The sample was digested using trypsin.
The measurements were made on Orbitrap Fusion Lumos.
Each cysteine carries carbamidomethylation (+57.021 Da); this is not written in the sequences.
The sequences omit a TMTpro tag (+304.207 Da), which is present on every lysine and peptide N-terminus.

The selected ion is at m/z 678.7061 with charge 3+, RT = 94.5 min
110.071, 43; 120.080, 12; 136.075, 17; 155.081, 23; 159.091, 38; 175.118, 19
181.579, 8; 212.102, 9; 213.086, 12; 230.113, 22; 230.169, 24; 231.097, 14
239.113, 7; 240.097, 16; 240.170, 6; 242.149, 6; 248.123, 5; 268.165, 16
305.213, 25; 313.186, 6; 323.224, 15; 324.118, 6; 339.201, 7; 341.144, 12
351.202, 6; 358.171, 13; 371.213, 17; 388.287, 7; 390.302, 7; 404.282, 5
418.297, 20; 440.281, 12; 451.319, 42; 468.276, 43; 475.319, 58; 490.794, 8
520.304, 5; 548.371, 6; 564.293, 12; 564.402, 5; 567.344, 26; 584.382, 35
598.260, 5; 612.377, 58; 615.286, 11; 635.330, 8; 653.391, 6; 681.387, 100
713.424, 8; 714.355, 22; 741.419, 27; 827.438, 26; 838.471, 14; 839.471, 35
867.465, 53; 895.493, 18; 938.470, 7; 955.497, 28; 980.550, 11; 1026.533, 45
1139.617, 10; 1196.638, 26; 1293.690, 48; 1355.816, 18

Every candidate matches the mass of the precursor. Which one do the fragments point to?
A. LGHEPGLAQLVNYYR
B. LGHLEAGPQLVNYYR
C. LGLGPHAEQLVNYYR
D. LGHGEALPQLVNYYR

The answer is A, LGHEPGLAQLVNYYR. Looking at matched b and y ions, we get 16 for A, 8 for B, 7 for C and 8 for D.

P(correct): 99%
Matched peaks:
m/z 110.07: immonium H
m/z 136.08: immonium Y
m/z 155.08: internal PG
m/z 175.12: y1
m/z 242.15: internal QL
m/z 268.17: internal PGL
m/z 305.21: cleaved tag
m/z 313.19: internal LAQ
m/z 339.20: internal PGLA
m/z 371.21: b4(2+)
m/z 390.30: a1
m/z 418.30: b1
m/z 475.32: b2
m/z 584.38: a3
m/z 598.26: y4-NH3
m/z 612.38: b3
m/z 615.29: y4
m/z 713.42: a4
m/z 714.36: y5
m/z 741.42: b4
m/z 827.44: y6
m/z 838.47: b5
m/z 895.49: b6
m/z 938.47: y7-NH3
m/z 955.50: y7
m/z 1026.53: y8
m/z 1139.62: y9
m/z 1196.64: y10
m/z 1293.69: y11